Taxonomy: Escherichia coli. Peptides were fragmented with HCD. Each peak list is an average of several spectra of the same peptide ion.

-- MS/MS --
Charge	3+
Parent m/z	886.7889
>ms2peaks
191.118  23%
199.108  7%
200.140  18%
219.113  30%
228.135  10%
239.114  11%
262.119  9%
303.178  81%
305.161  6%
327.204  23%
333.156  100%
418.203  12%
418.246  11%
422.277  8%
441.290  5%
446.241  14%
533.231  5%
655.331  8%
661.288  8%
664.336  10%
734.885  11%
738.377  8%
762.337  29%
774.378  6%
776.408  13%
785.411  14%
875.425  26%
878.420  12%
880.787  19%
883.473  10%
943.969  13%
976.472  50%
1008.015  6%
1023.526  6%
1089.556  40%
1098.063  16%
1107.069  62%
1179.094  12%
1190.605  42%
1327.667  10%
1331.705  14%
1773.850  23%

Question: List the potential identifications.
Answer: AFNLPTKLPEGYHTLTLTQDDQR
Estimated probability: 99%

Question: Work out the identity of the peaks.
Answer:
191.12  a(2)+
199.11  PT internal
200.14  NL-CO internal
219.11  b(2)+
228.14  NL internal
239.11  HT internal
262.12  FN internal
303.18  y(2)+
305.16  a(3)+
327.20  PTK internal
333.16  b(3)+
418.20  y(3)+
418.25  a(4)+
446.24  b(4)+
533.23  y(4)+
655.33  y(11)-H2O++
661.29  y(5)+
664.34  y(11)++
734.89  b(13)++
762.34  y(6)+
774.38  y(13)++
776.41  b(14)-H2O++
785.41  b(14)++
875.43  y(7)+
878.42  y(15)-H2O++
880.79  p-H2O+++
883.47  b(16)-H2O++
943.97  y(16)++
976.47  y(8)+
1008.02  y(17)++
1089.56  y(9)+
1098.06  y(19)-H2O++
1107.07  y(19)++
1190.61  y(10)+
1327.67  y(11)+
1331.71  b(12)+
1773.85  y(15)+

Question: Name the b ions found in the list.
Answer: b2, b3, b4, b12, b13 and b14.